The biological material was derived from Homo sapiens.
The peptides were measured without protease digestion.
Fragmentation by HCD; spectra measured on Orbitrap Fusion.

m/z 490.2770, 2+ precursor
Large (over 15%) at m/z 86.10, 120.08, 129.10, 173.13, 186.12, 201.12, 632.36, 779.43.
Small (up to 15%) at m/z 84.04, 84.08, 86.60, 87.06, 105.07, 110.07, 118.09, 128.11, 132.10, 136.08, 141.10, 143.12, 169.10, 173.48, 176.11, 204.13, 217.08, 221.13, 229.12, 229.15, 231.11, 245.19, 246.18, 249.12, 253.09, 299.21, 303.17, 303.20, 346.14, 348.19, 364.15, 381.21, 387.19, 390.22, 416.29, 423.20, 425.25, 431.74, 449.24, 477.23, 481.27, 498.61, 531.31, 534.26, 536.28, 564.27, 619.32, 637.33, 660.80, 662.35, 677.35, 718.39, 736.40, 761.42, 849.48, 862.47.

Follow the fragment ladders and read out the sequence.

The 2+ precursor ion, m/z 490.2770, has neutral mass 978.539 Da.

y ions read from the C-terminal end; the starting point is water plus a proton (19.018):
y1 118.09: +99.07 = V
y2 246.18: +128.09 = K
y3 303.20: +57.02 = G
y4 416.29: +113.09 = L/I
y5 531.31: +115.02 = D
y6 632.36: +101.05 = T
y7 779.43: +147.07 = F
From the last y ion to the intact peptide (MH+): 200.12 = tentatively L/I + S, or T + V, order unknown

b ladder as read from the N-terminus, with a proton (1.007) as the base:
b2 201.12: +200.11 = tentatively L/I + S, or T + V, order unknown
b3 348.19: +147.07 = F
b4 449.24: +101.05 = T
b5 564.27: +115.03 = D
b6 677.35: +113.08 = L/I
b8 862.47: +185.12 = tentatively G + K, order unknown
Interval from the last b ion to the full peptide (MH+ less H2O): 99.07 = V

Together the steps give [200.11]FTDLGKV, with each open stretch written as its mass. L = Leu or Ile.

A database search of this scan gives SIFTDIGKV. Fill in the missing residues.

200.11 Da is SI, whose residues add up to 200.116.
Total: 978.539 Da calculated, 978.539 Da from the precursor.

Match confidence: 99%
Ion assignments:
118.09,y1
246.18,y2
303.20,y3
416.29,y4
531.31,y5
632.36,y6
779.43,y7
390.22,y7(2+)
201.12,b2
348.19,b3
449.24,b4
564.27,b5
677.35,b6
862.47,b8
431.74,b8(2+)
229.15,y2-NH3
761.42,y7-H2O
381.21,y7-H2O(2+)
173.13,a2
481.27,parent-H2O(2+)
186.12,int GK
217.08,int TD
221.13,int FT-CO
229.12,int DI
231.11,int FT-H2O
249.12,int FT
299.21,int IGK
346.14,int FTD-H2O
364.15,int FTD
387.19,int TDIG
477.23,int IFTD
84.08,immonium K-NH3
86.10,immonium L/I
120.08,immonium F